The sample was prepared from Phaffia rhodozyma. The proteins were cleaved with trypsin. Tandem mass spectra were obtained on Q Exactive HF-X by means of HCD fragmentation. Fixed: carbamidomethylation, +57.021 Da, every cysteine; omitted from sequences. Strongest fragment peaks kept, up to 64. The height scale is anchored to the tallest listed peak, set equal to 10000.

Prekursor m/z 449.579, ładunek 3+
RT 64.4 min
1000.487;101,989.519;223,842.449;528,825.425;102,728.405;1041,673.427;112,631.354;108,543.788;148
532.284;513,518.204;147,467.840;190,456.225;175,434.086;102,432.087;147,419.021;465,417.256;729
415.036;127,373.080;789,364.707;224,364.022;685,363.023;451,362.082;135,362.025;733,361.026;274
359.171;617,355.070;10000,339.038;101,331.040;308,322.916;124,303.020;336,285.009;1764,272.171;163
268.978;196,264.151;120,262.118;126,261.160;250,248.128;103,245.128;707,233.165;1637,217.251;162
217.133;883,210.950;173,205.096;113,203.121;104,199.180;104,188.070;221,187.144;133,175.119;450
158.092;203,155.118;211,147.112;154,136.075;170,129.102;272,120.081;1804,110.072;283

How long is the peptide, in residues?
Number of residues: 10.

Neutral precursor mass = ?
1345.715 Da. Working: subtract the proton mass 1.00728 from the m/z, then multiply by 3.

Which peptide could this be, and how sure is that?
FIPFNPVDK(gg)R
Match confidence: secure, 99%

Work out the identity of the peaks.
| m/z | ion |
|---|---|
| 120.08 | imm. F |
| 158.09 | y1-NH3 |
| 175.12 | y1 |
| 233.17 | a2 |
| 261.16 | b2 |
| 359.17 | internal PFN |
| 364.71 | y5(2+) |
| 417.26 | y2 |
| 456.23 | internal PFNP |
| 532.28 | y3 |
| 543.79 | y8(2+) |
| 631.35 | y4 |
| 728.41 | y5 |
| 825.43 | y6-NH3 |
| 842.45 | y6 |
| 989.52 | y7 |

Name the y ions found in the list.
y1, y2, y3, y4, y5, y6, y7 and y8.

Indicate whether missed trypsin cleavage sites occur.
There are none.